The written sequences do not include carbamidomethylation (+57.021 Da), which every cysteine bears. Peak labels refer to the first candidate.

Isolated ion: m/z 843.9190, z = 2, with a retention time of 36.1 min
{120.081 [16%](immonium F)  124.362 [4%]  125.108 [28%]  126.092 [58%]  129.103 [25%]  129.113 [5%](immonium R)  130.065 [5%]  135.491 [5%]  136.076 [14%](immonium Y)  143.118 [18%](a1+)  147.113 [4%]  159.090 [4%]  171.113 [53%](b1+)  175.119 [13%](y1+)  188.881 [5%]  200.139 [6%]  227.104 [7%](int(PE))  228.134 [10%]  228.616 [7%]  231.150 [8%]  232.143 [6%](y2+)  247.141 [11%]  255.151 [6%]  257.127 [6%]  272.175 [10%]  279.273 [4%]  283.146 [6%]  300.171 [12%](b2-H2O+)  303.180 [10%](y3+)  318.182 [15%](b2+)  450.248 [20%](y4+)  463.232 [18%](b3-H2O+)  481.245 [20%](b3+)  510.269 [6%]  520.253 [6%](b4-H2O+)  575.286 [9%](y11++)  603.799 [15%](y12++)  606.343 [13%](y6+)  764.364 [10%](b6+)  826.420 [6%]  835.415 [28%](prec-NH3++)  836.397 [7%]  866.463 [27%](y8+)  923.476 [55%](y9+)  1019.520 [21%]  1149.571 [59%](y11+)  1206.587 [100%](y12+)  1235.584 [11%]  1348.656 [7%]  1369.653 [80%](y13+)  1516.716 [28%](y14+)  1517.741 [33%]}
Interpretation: (+42.01)-KFYGPEGPYGVFAGR
Posterior probability: 0.90
Formula: C81H111N19O21; Precursor mass error: +1.9 ppm; Share of listed intensity explained: 68%; Bonds covered: 11 of 14; Protein: Membrane-associated progesterone receptor component 1 (PGRMC1, O00264); Location: 105-119; Taxon: Homo sapiens; Measured neutral mass: 1685.823 Da; Stretches of unproven order: P5-E6, P8-Y9, G10-V11

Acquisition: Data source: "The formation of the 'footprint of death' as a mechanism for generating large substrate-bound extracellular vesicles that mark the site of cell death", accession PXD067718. Source organism: Homo sapiens. Sample conditions: strain: A431; treatment: BH3-mimetic cocktail (ABT-737 plus S63845); dose: 2.5 µM ABT-737, 0.5 µM S63845. The digesting enzyme was trypsin. Data were collected with HCD fragmentation on Orbitrap Eclipse.